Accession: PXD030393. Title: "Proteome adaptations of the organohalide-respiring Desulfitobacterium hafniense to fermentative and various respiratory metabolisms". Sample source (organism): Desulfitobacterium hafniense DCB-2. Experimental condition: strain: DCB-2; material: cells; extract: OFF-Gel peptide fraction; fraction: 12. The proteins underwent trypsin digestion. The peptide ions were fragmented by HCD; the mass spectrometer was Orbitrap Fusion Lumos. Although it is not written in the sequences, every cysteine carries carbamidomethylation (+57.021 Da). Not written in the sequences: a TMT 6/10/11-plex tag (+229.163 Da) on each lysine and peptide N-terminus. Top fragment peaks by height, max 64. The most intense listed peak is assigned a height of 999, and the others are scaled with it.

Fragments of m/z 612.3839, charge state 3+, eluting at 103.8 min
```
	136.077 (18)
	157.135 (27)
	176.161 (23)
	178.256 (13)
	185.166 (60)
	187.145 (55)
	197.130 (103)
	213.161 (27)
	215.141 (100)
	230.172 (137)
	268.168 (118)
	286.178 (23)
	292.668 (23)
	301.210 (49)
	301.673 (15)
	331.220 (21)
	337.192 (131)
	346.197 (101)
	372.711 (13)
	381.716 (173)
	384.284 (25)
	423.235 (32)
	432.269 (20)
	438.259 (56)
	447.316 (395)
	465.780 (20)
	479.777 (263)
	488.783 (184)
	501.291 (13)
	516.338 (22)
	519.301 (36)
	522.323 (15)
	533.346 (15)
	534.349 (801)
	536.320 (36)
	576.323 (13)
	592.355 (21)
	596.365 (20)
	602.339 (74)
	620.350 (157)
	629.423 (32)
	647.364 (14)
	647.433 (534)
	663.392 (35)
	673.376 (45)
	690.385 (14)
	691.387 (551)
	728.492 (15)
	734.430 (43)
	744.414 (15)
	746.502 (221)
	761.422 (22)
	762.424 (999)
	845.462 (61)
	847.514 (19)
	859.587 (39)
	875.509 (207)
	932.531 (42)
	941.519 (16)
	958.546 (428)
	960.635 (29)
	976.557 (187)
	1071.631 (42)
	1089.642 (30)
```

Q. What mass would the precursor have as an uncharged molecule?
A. Result 1834.130 Da; calc: (m/z − 1.00728) × 3.

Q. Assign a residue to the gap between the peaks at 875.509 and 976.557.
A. That is a gap of 101.048, so it matches threonine (T) (residue mass 101.048).

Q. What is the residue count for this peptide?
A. 14 residues long.

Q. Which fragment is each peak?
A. 447.316 y2 +KA, 534.349 y3 +S, 647.433 y4 +L, 746.502 y5 +V, 859.587 y6 +L, 960.635 y7 +T, 331.220 b1 +T, 432.269 b2 +T, 519.301 b3 +S, 620.350 b4 +T, 691.387 b5 +A, 762.424 b6 +A, 875.509 b7 +I, 976.557 b8 +T, 1089.642 b9 +L, 516.338 y3-H2O, 629.423 y4-H2O, 728.492 y5-H2O, 501.291 b3-H2O, 602.339 b4-H2O, 673.376 b5-H2O, 744.414 b6-H2O, 958.546 b8-H2O, 1071.631 b9-H2O, 592.355 a4, 663.392 a5, 734.430 a6, 847.514 a7, 185.166 int. LV-CO, 187.145 int. IT-CO, 197.130 int. IT-H2O, 213.161 int. LV, 215.141 int. IT, 268.168 int. AIT-H2O, 286.178 int. AIT, 230.172 intact tag

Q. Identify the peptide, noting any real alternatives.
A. TTSTAAITLVLSKA
Conf.: 99%

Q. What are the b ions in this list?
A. b1, b2, b3, b4, b5, b6, b7, b8 and b9.

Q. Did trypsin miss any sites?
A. It contains 1, located after K13.